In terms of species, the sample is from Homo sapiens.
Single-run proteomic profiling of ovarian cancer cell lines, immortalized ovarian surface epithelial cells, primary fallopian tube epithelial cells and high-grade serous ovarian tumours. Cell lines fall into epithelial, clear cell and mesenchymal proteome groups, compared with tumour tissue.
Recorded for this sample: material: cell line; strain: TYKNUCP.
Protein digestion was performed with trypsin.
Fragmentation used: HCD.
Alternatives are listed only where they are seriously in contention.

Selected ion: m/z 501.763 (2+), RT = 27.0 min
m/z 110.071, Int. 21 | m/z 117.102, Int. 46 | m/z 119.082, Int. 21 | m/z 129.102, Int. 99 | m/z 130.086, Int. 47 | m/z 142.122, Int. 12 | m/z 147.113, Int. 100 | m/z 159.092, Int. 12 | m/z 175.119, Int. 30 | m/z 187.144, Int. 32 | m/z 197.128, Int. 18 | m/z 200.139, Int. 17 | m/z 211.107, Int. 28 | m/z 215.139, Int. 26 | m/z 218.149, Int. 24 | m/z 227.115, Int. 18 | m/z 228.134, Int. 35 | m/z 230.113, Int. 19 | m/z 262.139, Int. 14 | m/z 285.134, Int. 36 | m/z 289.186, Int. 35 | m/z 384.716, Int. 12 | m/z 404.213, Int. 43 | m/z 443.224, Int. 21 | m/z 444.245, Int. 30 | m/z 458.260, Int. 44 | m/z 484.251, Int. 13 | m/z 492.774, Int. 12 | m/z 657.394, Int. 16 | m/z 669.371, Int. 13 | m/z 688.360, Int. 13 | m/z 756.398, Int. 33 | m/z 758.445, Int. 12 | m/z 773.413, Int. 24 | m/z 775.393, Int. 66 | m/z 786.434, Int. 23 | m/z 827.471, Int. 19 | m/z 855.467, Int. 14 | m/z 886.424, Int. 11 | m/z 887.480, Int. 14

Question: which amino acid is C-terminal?
It is lysine (K).

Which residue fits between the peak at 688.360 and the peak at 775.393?
A difference of 87.033 is observed; it matches serine (S), residue mass 87.032.

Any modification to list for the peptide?
Yes. To report: deamidation on N7.

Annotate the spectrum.
y1 at 147.11, y2 at 218.15, y3 at 289.19, y4 at 404.21, y7 at 688.36, y8 at 775.39, b2 at 228.13, y1-H2O at 129.10, y1-NH3 at 130.09, y9-NH3 at 886.42, y9-H2O^2+ at 443.22, b2-NH3 at 211.11, a2 at 200.14

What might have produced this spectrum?
VQSGNIN(+0.98)AAK
Chance of being right: 0.98